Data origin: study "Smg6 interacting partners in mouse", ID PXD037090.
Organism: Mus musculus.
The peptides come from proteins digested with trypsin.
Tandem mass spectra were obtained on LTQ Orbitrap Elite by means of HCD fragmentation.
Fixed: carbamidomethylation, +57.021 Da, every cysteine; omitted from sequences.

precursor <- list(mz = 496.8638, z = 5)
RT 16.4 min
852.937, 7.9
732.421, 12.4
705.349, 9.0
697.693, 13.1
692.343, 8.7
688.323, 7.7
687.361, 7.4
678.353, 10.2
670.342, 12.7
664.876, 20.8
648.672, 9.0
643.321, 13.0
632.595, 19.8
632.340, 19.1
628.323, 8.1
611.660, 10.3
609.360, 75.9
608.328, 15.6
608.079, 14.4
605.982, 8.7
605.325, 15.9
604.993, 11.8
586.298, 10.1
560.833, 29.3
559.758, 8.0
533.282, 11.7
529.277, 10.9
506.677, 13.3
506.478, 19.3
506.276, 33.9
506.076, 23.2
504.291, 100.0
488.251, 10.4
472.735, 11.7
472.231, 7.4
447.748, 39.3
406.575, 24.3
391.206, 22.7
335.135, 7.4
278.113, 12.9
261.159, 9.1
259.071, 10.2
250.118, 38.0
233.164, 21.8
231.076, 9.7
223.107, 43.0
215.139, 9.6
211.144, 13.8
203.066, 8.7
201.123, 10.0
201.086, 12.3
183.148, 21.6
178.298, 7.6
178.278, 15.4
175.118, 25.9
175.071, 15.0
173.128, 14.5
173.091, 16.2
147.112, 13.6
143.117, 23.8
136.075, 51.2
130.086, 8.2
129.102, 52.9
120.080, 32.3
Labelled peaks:
  175.12 y_1 +R
  488.25 y_4 +PSE
  391.21 y_6(2+) +HR
  447.75 y_7(2+) +I
  504.29 y_8(2+) +L
  560.83 y_9(2+) +L
  609.36 y_10(2+) +P
  406.58 y_10(3+)
  852.94 y_14(2+)
  611.66 y_15(3+) +K
  278.11 b_2 +NY
  335.14 b_3 +G
  664.88 y_11-17(2+)
  559.76 b_10-17(2+)
  250.12 a_2
  173.13 int TV-28
  183.15 int PL-28
  201.12 int TV
  211.14 int PL
  215.14 int IT
  136.08 Y immonium
First choice: NYGITVKEDDQPLLIHRPSER
Estimated confidence: 99%
PTMs: none | Formula: C108H174N32O35 | Calculated monoisotopic mass: 2479.2819 Da | Bonds covered: 11 of 20 | Protein match: Piwi-like protein 2 (Piwil2, Q8CDG1) | Position in protein: 457-477 | Protein's organism: Mus musculus | Neutral mass: 2479.283 Da | Order taken from the database: N1-Y2, I4-V6, E8-Q11, H16-R17, P18-E20